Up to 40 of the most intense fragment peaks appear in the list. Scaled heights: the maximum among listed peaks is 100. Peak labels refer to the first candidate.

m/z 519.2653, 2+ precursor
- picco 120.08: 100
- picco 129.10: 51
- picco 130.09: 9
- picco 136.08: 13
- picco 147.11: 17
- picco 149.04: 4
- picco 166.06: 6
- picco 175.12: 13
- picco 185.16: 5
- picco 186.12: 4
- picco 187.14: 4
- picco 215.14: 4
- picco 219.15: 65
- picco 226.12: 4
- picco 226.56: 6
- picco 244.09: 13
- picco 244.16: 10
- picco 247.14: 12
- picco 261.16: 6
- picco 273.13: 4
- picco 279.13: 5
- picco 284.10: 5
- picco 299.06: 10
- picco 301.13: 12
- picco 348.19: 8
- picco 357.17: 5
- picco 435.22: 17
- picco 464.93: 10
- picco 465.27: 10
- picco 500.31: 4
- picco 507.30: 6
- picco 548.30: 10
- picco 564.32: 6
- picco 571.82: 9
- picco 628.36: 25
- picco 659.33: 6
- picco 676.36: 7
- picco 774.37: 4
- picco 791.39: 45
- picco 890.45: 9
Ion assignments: Imm-F 120.08, y(1)-18 129.10, y(1)-17 130.09, y(1) 147.11, a(2) 219.15, internal DQ 244.09, b(2) 247.14, y(2) 261.16, y(3) 348.19, internal DQL 357.17, y(4) 435.22, y(5) 548.30, y(6)-17 659.33, y(6) 676.36, y(7) 791.39, y(8) 890.45
Sequence: FVDQLSSNK 99%
Molecular formula: C45H72N12O16; Calculated mass: 1036.5189 Da; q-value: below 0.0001; Protein match: ABC-type dipeptide transport system, periplasmic component (Ferpe_0304, H9UAA2); Position in protein: 317-325; Species: Fervidobacterium pennivorans; Precursor neutral mass: 1036.516 Da

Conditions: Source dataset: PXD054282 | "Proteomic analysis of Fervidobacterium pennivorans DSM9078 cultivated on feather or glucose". Biological source: Fervidobacterium pennivorans DSM 9078. Sample details: strain: DSM 9078; genome: CP003260. Protein digestion was performed with trypsin. Acquisition was done on Orbitrap Exploris 480.